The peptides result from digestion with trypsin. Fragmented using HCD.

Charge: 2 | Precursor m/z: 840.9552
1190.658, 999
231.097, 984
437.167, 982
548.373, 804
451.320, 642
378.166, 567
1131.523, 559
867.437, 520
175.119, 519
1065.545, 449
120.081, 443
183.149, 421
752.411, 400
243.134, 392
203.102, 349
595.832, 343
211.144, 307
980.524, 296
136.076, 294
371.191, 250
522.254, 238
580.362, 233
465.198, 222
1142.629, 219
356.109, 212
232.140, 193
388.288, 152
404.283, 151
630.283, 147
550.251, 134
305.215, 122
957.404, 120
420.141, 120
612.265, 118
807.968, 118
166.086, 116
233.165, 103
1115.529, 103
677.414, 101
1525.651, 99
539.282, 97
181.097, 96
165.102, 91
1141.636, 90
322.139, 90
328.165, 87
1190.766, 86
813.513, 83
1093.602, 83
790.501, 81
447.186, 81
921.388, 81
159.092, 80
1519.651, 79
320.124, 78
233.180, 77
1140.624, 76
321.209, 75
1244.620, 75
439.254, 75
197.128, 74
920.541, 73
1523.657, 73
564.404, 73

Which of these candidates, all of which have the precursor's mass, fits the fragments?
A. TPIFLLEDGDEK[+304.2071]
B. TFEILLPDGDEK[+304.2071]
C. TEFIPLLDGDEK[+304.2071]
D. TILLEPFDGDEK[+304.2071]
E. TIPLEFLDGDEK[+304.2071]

C, i.e. TEFIPLLDGDEK[+304.2071].

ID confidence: 99%
Fragment ions: immonium F at 120.081, a2 at 203.102, b2 at 231.097, intact tag at 305.215, b3 at 378.166, int. PLLD at 439.254, y1 at 451.320, y2 at 580.362, y8 2+ at 595.832, y4 at 752.411, y5 at 867.437, y6 at 980.524, y7 at 1093.602, y8 at 1190.658